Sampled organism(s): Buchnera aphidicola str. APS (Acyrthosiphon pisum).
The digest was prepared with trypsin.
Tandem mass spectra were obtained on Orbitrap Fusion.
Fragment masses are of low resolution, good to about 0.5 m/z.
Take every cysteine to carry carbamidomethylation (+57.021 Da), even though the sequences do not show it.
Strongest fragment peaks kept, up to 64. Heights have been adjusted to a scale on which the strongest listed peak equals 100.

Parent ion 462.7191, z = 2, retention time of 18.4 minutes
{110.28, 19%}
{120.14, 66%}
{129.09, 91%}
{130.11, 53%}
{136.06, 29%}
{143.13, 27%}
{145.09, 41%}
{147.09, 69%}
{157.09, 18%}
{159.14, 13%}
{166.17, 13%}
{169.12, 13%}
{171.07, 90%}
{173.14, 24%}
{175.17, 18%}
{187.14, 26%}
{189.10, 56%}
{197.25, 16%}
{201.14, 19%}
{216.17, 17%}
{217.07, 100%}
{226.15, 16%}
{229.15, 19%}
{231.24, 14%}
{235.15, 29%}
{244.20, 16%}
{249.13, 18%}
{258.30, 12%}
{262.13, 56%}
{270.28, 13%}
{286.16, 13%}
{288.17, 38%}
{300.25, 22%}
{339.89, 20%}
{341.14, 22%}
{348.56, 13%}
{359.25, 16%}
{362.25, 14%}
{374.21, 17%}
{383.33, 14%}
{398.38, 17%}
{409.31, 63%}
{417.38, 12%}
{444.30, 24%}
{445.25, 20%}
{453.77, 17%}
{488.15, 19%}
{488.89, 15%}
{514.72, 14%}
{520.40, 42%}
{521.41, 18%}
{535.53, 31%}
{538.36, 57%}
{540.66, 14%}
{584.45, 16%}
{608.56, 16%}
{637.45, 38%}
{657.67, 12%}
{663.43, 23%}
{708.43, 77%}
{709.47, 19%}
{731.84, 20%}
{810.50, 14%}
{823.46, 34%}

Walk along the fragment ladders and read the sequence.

The precursor has m/z 462.7191 and charge 2+, which gives a neutral mass of 923.424 Da.

For the y series, read from the C-terminus and start from water plus a proton (19.018):
y1 147.09: +128.07 = K/Q
y2 262.13: +115.04 = D
y3 409.31: +147.18 = F
y4 538.36: +129.05 = E
y5 637.45: +99.09 = V
y6 708.43: +70.98 = A
y7 823.46: +115.03 = D
The whole peptide (MH+) lies 100.97 above the last y ion, matching T

b ladder (N-terminus first), start = proton (1.007):
b2 217.07: +216.06 = a gap that could be D + T, or E + S
b3 288.17: +71.10 = A
b? 663.43: +375.26 = a stretch that the mass alone does not identify
Whole peptide (MH+, less water) minus the last b ion: 242.99 = a gap that could be D + K/Q, or E + N, or G + W, or R + S

The match is TDAVEFDK (calculated mass 923.424 Da). The ladders do not distinguish K from Q.

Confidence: 99%
Ions assigned: y1 (147.09), y2 (262.13), y3 (409.31), y4 (538.36), y5 (637.45), y6 (708.43), y7 (823.46), b2 (217.07), b3 (288.17), b6 (663.43), y1-H2O (129.09), y2-H2O (244.20), a2 (189.10), parent-H2O^2+ (453.77), imm F (120.14), y6 iso1 (709.47)